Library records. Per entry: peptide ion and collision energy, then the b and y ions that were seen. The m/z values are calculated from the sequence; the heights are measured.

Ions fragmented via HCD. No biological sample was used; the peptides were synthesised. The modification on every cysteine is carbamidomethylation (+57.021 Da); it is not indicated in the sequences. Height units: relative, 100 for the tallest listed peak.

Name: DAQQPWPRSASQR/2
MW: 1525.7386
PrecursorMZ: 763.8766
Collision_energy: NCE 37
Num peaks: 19
175.12 24 y1
187.07 14 b2
303.18 1 y2
315.13 21 b3
390.21 1 y3
401.22 6 y7^2
443.19 9 b4
461.25 3 y4
542.79 14 y9^2
548.28 7 y5
606.82 4 y10^2
670.84 4 y11^2
706.36 100 y12^2
801.43 2 y7
979.47 1 b8
1066.51 2 b9
1084.56 6 y9
1224.58 2 b11
1352.63 4 b12

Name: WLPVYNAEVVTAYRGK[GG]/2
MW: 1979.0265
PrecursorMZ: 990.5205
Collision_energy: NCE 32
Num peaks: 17
261.16 8 y1
300.17 34 b2
318.18 7 y2
397.22 8 b3
637.34 21 y4
708.38 32 y5
792.41 5 y13^2
809.43 84 y6
840.94 36 y14^2
908.49 100 y7
1007.56 81 y8
1136.61 77 y9
1207.64 61 y10
1321.69 80 y11
1484.75 70 y12
1583.82 11 y13
1680.87 46 y14

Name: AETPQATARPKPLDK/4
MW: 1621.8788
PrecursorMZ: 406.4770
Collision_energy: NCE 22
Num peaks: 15
147.11 4 y1
201.09 34 b2
236.64 4 y4^2
262.14 2 y2
302.13 6 b3
366.22 1 y10^3
408.91 4 y11^3
441.26 100 y12^3
462.78 4 y8^2
472.28 2 y4
474.94 80 y13^3
513.31 10 y9^2
548.83 23 y10^2
612.86 14 y11^2
661.38 12 y12^2

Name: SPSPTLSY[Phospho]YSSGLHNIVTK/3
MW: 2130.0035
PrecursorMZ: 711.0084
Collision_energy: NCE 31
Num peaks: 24
147.11 24 y1
185.09 69 b2
248.16 31 y2
272.12 38 b3
347.23 27 y3
356.21 17 y6^2
441.26 7 y8^2
460.31 7 y4
470.22 5 b5
484.78 7 y9^2
528.30 5 y10^2
574.36 17 y5
711.41 46 y6
731.34 13 y12^2
774.86 47 y13^2
831.40 37 y14^2
881.52 18 y8
881.92 30 y15^2
930.45 100 y16^2
968.55 13 y9
973.97 27 y17^2
1055.58 21 y10
1218.65 6 y11
1548.71 6 y13

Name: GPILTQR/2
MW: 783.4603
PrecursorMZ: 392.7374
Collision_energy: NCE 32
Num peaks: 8
155.08 70 b2
175.12 16 y1
268.17 12 b3
303.18 7 y2
364.23 4 y6^2
404.23 47 y3
517.31 100 y4
630.39 57 y5

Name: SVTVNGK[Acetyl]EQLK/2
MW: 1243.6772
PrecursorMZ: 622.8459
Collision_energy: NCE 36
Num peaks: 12
147.11 16 y1
187.11 59 b2
260.20 11 y2
288.16 35 b3
388.26 17 y3
429.74 2 y7^2
517.30 24 y4
687.40 10 y5
744.43 43 y6
858.47 100 y7
957.54 24 y8
1058.58 31 y9

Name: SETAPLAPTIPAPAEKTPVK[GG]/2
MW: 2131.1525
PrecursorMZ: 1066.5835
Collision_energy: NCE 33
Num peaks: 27
217.08 13 b2
261.16 19 y1
318.13 15 b3
360.22 6 y2
389.17 9 b4
457.28 45 y3
486.22 7 b5
558.32 18 y4
576.32 5 y10^2
599.30 13 b6
670.34 17 b7
686.42 13 y5
731.92 5 y13^2
767.44 2 y14^2
815.46 6 y6
868.44 2 b9
872.50 4 y16^2
886.50 1 y7
981.53 3 b10
983.55 41 y8
1054.59 5 y9
1151.64 100 y10
1264.73 6 y11
1365.77 3 y12
1462.83 62 y13
1533.86 7 y14
1744.00 5 y16

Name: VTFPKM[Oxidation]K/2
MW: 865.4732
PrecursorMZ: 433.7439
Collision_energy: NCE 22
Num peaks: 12
147.11 4 y1
201.12 56 b2
260.15 2 y4^2
294.15 5 y2
333.69 74 y5^2
348.19 1 b3
384.21 54 y6^2
422.24 6 y3
519.30 82 y4
666.36 100 y5
720.37 4 b6
767.41 36 y6

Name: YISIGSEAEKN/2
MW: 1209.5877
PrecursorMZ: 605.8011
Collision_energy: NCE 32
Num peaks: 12
133.06 7 y1
261.16 13 y2
277.15 32 b2
364.19 16 b3
390.20 6 y3
461.24 9 y4
590.28 5 y5
677.31 9 y6
734.33 45 y7
847.42 15 y8
934.45 100 y9
1047.53 6 y10

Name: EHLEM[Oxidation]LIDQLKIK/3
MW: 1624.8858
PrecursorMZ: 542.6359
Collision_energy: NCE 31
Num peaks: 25
147.11 13 y1
260.20 8 y2
267.11 17 b2
315.22 1 y5^2
328.64 14 b5^2
372.73 9 y6^2
380.19 6 b3
385.18 3 b6^2
388.29 11 y3
429.28 7 y7^2
485.82 1 y8^2
501.38 13 y4
509.24 10 b4
559.34 6 y9^2
623.86 5 y10^2
629.43 17 y5
656.27 42 b5
680.40 14 y11^2
744.46 100 y6
769.35 53 b6
857.55 21 y7
882.44 4 b7
970.63 4 y8
997.47 3 b8
1125.52 3 b9

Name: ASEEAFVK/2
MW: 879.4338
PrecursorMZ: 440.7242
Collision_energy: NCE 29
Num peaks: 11
147.11 27 y1
159.08 46 b2
246.18 35 y2
288.12 2 b3
393.25 26 y3
405.21 11 y7^2
417.16 10 b4
464.29 41 y4
593.33 78 y5
722.37 100 y6
809.40 73 y7